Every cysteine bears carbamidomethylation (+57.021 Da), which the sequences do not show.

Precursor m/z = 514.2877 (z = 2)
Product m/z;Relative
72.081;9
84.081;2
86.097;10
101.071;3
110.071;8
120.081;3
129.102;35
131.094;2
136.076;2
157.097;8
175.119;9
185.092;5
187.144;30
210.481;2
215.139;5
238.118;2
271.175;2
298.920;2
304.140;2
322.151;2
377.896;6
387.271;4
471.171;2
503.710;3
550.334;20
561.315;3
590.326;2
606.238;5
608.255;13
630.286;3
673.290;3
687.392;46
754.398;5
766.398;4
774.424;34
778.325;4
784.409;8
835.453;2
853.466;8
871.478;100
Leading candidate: GVPSHYLVR (confidence 0.99)
Modifications: none; Molecular formula: C47H74N14O12; Precursor error: -0.2 ppm; Share of listed intensity explained: 71%; Cleavages seen: 6 of 8; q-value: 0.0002; Protein: Putative amino acid transporter (NVIE_026360, A0A060HP80); Position in protein: 557-565; Protein's organism: Nitrososphaera viennensis; Order not shown by the fragments: G1-V2, L7-V8
Identified fragments: V immonium 72.081; L/I immonium 86.097; H immonium 110.071; a2 129.102; Y immonium 136.076; b2 157.097; y1 175.119; PS internal 185.092; PSH-H2O internal 304.140; PSH internal 322.151; y3 387.271; y4 550.334; y5 687.392; y6 774.424; b8-H2O 835.453; y7 871.478

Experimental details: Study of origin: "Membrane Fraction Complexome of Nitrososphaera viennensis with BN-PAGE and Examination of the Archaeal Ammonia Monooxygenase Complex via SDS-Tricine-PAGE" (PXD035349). The analysed material came from Nitrososphaera viennensis EN76. Recorded for this sample: strain: EN76; material: membrane fraction; medium: freshwater medium with ammonium chloride and pyruvate; setting: continuous bioreactor culture; extract: n-dodecyl-beta-D-maltoside solubilised membrane proteins, gel bands. Proteolytic enzyme: trypsin. Spectra from Q Exactive HF. Multiply charged fragments may be listed at their singly charged m/z, since the data were charge-deconvoluted.